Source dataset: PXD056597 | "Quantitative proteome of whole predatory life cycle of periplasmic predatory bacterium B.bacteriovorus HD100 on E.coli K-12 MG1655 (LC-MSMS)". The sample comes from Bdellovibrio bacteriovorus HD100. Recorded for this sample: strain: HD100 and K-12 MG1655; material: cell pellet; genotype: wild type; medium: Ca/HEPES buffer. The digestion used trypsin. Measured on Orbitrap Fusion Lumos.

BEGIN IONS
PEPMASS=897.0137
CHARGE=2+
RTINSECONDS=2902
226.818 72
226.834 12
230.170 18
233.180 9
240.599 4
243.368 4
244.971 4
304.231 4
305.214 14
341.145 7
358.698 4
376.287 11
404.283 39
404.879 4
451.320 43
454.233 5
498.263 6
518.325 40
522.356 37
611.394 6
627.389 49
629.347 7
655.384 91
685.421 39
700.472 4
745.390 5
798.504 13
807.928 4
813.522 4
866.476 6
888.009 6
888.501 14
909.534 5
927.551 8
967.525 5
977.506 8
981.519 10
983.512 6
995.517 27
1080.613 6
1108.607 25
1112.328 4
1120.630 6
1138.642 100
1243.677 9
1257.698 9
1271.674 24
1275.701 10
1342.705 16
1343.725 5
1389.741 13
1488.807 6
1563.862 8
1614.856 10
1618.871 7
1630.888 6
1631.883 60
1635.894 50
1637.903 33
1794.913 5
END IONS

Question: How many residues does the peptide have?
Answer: It contains 10 residues.

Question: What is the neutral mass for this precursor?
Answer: That works out to 1792.013 Da: (m/z − 1.00728) × 2.

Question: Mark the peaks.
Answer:
451.320,y1 +K(tmtpro)
522.356,y2 +A
685.421,y3 +Y
798.504,y4 +L
927.551,y5 +E
1138.642,y7 +PN
1275.701,y8 +H
1389.741,y9 +N
404.283,b1 +(tmtpro)-V
518.325,b2 +N
655.384,b3 +H
866.476,b5 +PN
995.517,b6 +E
498.263,b6++
1108.607,b7 +L
1271.674,b8 +Y
1342.705,b9 +A
909.534,y5-H2O
1120.630,y7-H2O
1257.698,y8-H2O
629.347,y8-H2O++
977.506,b6-H2O
376.287,a1
627.389,a3
967.525,a6
1080.613,a7
1243.677,a8
888.009,parent-H2O++
888.501,parent-NH3++
341.145,int PNE
305.214,whole tag

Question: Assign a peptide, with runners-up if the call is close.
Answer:
1. (tmtpro)-VNHPNELYAK(tmtpro) [99%]

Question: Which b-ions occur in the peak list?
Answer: b1, b2, b3, b5, b6, b7, b8 and b9.

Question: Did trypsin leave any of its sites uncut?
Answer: No.